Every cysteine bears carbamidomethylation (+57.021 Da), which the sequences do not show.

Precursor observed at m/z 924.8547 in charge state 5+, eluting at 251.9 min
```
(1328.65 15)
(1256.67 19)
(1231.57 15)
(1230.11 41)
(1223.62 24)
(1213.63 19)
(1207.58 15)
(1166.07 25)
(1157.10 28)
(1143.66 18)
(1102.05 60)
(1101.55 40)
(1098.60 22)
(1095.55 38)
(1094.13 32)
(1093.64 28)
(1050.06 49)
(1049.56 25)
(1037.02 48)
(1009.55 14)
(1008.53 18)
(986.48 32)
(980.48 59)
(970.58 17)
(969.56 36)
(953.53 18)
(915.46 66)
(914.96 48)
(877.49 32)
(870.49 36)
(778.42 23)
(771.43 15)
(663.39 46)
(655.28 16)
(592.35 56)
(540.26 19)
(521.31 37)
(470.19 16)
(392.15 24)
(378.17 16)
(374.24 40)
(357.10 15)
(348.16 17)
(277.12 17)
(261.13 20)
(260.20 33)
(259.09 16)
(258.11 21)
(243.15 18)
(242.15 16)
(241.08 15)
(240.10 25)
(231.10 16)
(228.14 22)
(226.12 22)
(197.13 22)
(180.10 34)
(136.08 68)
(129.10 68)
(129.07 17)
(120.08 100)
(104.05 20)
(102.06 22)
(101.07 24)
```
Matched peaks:
y2 +KI 260.20
y3 +N 374.24
y4 +F 521.31
y5 +A 592.35
y6 +A 663.39
y8 +DV 877.49
y9 +M 1008.53
y10 +S 1095.55
y11 +Q 1223.62
b6 771.43
b7 +V 870.49
b8 +V 969.56
b9 +E 1098.60
b10 +D 1213.63
b11 +D 1328.65
b13^2+ +KV 778.42
b16^2+ +GTD 914.96
b17^2+ +M 980.48
b18^2+ +L 1037.02
b19^2+ +E 1101.55
b20^2+ +E 1166.07
b21^2+ +Q 1230.11
b24^3+ +ITA 915.46
int. VQ 228.14
int. EE-CO 231.10
int. EQ-H2O 240.10
int. EE-H2O 241.08
int. LQ 242.15
int. NK 243.15
int. EQ 258.11
int. EE 259.09
int. FE 277.12
int. AFE 348.16
int. DYV 378.17
int. FED 392.15
immonium Q 101.07
immonium E 102.06
immonium M 104.05
immonium F 120.08
immonium Y 136.08
b19^2+ M+1 1102.05
Sequence: KLQIQCVVEDDKVGTDMLEEQITAFEDYVQSMDVAAFNKI (high)
Molecular formula: C201H319N49O69S3
Error: +5.4 ppm
Matched intensity: 70%
Backbone bonds with an ion: 23 of 39
Protein match: Elongation factor 1-beta (EEF1B2, P24534)
Protein positions: 186-225
Organism: Homo sapiens
Neutral mass: 4619.237 Da
Order not fixed by the main ion series: K1-C6, K12-V13, G14-D16, I22-A24, F25-V29, D33-V34, K39-I40

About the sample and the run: Species: Homo sapiens. Sample details: material: cell line; strain: OVCA433. Fragmentation was carried out by HCD.